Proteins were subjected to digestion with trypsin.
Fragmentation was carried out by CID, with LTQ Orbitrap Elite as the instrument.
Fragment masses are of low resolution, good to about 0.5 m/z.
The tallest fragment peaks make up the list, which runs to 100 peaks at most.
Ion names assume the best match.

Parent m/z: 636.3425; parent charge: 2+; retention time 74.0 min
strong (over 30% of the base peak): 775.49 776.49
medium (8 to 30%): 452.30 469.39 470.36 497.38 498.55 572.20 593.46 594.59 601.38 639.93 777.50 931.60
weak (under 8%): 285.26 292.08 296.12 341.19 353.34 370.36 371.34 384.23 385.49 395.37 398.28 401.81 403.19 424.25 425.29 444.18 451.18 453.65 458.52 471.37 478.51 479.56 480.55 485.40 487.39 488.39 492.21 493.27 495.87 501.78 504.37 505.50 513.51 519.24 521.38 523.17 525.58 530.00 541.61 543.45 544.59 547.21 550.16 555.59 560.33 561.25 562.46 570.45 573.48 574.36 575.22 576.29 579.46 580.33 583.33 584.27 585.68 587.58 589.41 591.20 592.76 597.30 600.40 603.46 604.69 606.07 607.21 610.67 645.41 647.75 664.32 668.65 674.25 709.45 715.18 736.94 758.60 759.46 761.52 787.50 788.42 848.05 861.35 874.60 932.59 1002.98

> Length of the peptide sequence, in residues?
13 residues in total.

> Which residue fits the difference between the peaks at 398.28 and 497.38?
The two peaks differ by 99.10; this matches valine (V), residue mass 99.07.

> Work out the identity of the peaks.
775.49 = y7, 874.60 = y8 +V, 931.60 = y9 +G, 398.28 = b5, 497.38 = b6 +V, 370.36 = a5, 469.39 = a6, 498.55 = b6 isotope, 776.49 = y7 isotope, 932.59 = y9 isotope

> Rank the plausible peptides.
VGIAGVPADSVMR
Match confidence: 99%

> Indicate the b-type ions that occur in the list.
b5 and b6.

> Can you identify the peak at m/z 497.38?
The ion b6 gives the peak at m/z 497.38; it corresponds to the first 6 residues (VGIAGV), charge 1+.